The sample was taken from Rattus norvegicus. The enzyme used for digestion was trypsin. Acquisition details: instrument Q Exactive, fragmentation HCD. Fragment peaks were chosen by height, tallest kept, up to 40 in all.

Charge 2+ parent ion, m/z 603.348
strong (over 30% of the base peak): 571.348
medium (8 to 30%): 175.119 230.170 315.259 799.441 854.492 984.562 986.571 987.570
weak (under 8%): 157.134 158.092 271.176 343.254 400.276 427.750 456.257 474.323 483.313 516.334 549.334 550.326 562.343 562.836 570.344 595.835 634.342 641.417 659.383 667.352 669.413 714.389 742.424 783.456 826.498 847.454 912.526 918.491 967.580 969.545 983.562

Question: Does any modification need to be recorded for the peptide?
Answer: Yes, namely a TMT 6/10/11-plex tag on the N-terminus and oxidation on M3.

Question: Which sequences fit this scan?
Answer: [+229.1629]-IGM[+15.9949]SVNAIR (99%)

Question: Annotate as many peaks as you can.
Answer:
175.119	y1
659.383	y6
343.254	b1
400.276	b2
634.342	b4
847.454	b6
918.491	b7
158.092	y1-NH3
271.176	y2-NH3
456.257	y4-NH3
742.424	y7-CH4SO
799.441	y8-CH4SO
483.313	b3-CH4SO
570.344	b4-CH4SO
669.413	b5-CH4SO
783.456	b6-CH4SO
854.492	b7-CH4SO
967.580	b8-CH4SO
315.259	a1
571.348	parent-CH4SO++
230.170	tag ion

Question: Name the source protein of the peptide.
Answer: Transcription elongation factor A protein 1 (Tcea1, Q4KLL0), residues 46 to 54.

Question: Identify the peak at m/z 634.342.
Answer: m/z 634.342 is assigned as b4, that is, the first 4 residues (IGMS), charge 1+.

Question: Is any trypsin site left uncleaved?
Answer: Zero.